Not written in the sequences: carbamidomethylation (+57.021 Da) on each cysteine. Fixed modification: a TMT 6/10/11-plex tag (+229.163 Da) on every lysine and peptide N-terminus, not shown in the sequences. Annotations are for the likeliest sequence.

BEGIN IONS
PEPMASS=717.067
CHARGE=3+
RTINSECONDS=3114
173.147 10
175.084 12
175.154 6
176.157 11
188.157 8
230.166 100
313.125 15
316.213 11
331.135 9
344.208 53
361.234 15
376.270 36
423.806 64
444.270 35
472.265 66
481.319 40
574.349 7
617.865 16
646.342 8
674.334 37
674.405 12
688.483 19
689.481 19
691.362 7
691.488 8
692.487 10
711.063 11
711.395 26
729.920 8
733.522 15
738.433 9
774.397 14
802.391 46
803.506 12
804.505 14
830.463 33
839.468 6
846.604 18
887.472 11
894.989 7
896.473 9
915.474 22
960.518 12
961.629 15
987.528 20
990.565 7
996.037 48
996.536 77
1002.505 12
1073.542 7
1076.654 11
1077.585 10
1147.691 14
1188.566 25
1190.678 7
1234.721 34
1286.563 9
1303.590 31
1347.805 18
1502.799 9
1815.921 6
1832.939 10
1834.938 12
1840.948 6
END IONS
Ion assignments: intact tag at 230.17 | b2 at 472.27 | y3²⁺ at 423.81 | b1 at 344.21 | b4 at 802.39 | y4²⁺ at 481.32 | b3 at 674.33 | y1 at 376.27 | a2 at 444.27 | y7 at 1234.72 | y10-H2O²⁺ at 830.46 | b9 at 1303.59 | prec-NH3³⁺ at 711.40 | b8 at 1188.57 | b5 at 915.47 | y8 at 1347.81 | y3 at 846.60 | y7²⁺ at 617.87 | y4 at 961.63 | y2 at 733.52 | y6 at 1147.69 | a4 at 774.40 | y8²⁺ at 674.41 | b6 at 1002.51 | a1 at 316.21 | prec-H2O³⁺ at 711.06 | b11²⁺ at 887.47 | y5 at 1076.65 | internal QW[+15.9949] at 331.14 | y9²⁺ at 738.43 | b9-NH3 at 1286.56 | a3 at 646.34 | y9-NH3²⁺ at 729.92 | y6²⁺ at 574.35 | y11-NH3²⁺ at 894.99 | b7 at 1073.54 | y10²⁺ at 839.47
Possible identities: {"NQW[+15.9949]QLSADDLKK": 0.90}
Mods: oxidation on W3
Theoretical neutral mass: 2148.2148 Da
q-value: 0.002
Protein's organism: Mus musculus
Measured neutral mass: 2148.179 Da
Residues the ladder does not order: none

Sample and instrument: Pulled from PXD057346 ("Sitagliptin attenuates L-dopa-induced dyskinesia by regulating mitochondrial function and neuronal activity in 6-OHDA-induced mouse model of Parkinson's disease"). The sample originates from Mus musculus. The sample: run type: fraction series; material: striatum; mixed conditions: vehicle + L-dopa and sitagliptin + L-dopa; fraction: fraction 01. For digestion, trypsin was used. Instrument = Orbitrap Exploris 240; fragmentation = HCD.